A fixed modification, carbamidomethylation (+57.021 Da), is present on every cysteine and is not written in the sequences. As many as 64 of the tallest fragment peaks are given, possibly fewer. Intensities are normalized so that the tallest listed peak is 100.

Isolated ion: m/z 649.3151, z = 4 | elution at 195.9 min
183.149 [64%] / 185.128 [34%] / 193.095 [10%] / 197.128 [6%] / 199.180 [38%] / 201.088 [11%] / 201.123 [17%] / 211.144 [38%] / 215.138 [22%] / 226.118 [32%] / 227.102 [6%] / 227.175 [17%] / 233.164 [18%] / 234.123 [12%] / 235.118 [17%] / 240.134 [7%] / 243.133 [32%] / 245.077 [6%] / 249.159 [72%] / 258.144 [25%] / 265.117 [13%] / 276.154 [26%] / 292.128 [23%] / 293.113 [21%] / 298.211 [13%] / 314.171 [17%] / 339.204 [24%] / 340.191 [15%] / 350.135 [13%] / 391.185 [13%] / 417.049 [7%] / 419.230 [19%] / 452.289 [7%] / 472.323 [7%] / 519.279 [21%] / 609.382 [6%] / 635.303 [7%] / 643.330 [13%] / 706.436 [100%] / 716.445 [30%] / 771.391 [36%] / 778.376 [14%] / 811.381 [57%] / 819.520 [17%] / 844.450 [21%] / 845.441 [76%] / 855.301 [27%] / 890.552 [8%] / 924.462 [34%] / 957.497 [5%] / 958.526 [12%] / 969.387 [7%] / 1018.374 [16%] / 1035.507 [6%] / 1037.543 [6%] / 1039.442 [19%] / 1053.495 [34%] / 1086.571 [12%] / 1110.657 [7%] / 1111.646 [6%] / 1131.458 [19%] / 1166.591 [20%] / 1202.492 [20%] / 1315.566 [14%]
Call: IYCQNHDEAIALLEIYEKDEK
Est. probability: 0.90
Chemical formula: C114H176N28O39S; Precursor mass error: -2.2 ppm; Bonds covered: 9 of 20; Observed mass: 2593.231 Da; Residues the ladder does not order: I1-A9, I10-A11, Y16-E17, E20-K21
Fragment assignments:
a2 249.159
y2-H2O 258.144
y2 276.154
int(IAL) 298.211
int(EAI) 314.171
y3 391.185
y4 519.279
y6 811.381
y7 924.462
y8-H2O 1035.507
y8 1053.495
b9 1131.458
y9 1166.591
b11 1315.566

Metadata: The sample was taken from Homo sapiens. Recorded for this sample: material: eutopic endometrial stromal cells; clinical group: control (no endometriosis); method: SILAC spike-in standard, Q Exactive LC-MS/MS. Digestion of the proteins employed trypsin. Fragmentation type: HCD.